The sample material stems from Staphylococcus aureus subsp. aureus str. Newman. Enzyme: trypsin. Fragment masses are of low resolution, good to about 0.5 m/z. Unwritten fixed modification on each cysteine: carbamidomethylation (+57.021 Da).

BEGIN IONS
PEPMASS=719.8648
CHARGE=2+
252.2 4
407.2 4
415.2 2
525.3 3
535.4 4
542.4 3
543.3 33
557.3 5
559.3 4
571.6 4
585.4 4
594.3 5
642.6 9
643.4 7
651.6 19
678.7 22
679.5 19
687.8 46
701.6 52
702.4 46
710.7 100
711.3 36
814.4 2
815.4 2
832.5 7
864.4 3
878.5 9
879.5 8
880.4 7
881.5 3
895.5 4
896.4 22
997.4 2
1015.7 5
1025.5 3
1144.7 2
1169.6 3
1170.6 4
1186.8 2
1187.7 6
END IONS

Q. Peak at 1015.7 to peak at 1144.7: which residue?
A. gap=129.0; residue=glutamate (E); residue mass=129.0

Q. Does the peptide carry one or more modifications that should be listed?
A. Yep: a heavy SILAC label on R2, oxidation on M6 and a heavy SILAC label on K12.

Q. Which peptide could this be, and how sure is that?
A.
1) QR(+10)EPLM(ox)DGPHPK(+8), 0.99

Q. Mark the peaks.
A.
252.2,y2
543.3,y5
1015.7,y9
1144.7,y10
896.4,b7
1187.7,b10
525.3,y5-18
997.4,y9-18
407.2,b3-17
878.5,b7-18
1169.6,b10-18
1170.6,b10-17
710.7,precursor-18^2

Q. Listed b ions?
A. b7 and b10.

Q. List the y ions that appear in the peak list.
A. y2, y5, y9 and y10.

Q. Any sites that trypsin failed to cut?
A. Missed sites: 0.

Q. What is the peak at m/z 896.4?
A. Identity of m/z 896.4: b7 - the first 7 residues (QREPLMD), charge 1+.